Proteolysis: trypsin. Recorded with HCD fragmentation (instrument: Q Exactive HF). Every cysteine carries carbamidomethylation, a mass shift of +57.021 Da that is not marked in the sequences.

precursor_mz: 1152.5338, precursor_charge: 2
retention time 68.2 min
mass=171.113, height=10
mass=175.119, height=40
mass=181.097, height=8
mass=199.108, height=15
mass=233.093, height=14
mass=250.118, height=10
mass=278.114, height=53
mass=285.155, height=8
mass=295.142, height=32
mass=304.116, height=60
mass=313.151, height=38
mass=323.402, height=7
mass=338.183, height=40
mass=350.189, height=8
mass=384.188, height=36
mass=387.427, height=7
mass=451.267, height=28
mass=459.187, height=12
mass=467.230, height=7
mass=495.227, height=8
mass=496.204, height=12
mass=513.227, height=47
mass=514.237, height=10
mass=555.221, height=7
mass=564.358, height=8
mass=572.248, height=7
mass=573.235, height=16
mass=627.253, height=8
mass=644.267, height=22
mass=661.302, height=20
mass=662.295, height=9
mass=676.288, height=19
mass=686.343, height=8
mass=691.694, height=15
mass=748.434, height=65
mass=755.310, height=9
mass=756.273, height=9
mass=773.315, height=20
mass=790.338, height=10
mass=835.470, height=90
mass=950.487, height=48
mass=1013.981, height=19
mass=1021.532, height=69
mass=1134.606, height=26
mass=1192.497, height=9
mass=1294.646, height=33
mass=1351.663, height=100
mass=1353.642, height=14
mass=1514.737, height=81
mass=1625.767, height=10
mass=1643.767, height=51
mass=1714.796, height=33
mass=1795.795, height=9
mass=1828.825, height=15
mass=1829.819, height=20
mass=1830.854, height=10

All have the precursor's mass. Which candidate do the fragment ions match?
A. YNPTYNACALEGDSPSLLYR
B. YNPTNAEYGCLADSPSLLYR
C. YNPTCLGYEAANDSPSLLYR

Option B: YNPTNAEYGCLADSPSLLYR. Count the b and y ions that match: 10 for A, 19 for B and 10 for C.

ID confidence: very high, 99%
Marked peaks:
171.113 → int PT-CO
175.119 → y1
181.097 → int PT-H2O
199.108 → int PT
250.118 → a2
278.114 → b2
295.142 → int NPT-H2O
313.151 → int NPT
338.183 → y2
384.188 → int PTNA
451.267 → y3
459.187 → b4-NH3
513.227 → int PTNAE
564.358 → y4
572.248 → b5-H2O
573.235 → b5-NH3
644.267 → b6-NH3
661.302 → b6
748.434 → y6
773.315 → b7-NH3
790.338 → b7
835.470 → y7
950.487 → y8
1013.981 → y18^2
1021.532 → y9
1134.606 → y10
1294.646 → y11
1351.663 → y12
1514.737 → y13
1625.767 → y14-H2O
1643.767 → y14
1714.796 → y15
1828.825 → y16
1829.819 → y16 13C